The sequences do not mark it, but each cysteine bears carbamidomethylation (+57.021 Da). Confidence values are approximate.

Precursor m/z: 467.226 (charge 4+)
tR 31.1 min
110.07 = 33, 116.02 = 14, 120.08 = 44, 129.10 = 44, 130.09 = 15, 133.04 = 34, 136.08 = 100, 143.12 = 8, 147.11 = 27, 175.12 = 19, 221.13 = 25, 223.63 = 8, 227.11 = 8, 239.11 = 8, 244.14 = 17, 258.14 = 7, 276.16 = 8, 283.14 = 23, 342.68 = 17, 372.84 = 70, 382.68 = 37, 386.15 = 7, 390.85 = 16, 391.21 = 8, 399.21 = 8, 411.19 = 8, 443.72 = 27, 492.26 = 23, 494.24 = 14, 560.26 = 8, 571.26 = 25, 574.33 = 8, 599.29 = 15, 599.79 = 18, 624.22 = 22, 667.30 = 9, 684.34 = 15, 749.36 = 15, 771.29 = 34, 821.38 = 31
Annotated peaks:
ion	m/z
imm. F	120.08
y1-H2O	129.10
imm. C(cam)	133.04
imm. H	110.07
y8(2+)	443.72
y1	147.11
b4	492.26
y11-NH3(2+) 13C	599.79
b2	244.14
y7	749.36
y1-NH3	130.09
y11-NH3(2+)	599.29
y9(2+)	494.24
b3	391.21
b2-NH3	227.11
y2	276.16
y2-H2O	258.14
Top candidate: SRFTCQVTHEGSTVEK
Match confidence: confident, 99%
Close rivals: -
Elemental formula: C77H124N24O28S; Theoretical neutral mass: 1864.8738 Da; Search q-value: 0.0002

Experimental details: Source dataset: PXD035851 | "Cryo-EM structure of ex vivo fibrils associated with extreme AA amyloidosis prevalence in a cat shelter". The biological material was derived from Felis catus. Recorded for this sample: strain: domestic short hair; material: kidney; health: AA amyloidosis with renal failure; setting: animal shelter. Peptides were produced with trypsin as the protease. Fragment spectra were generated by HCD and measured on Q Exactive.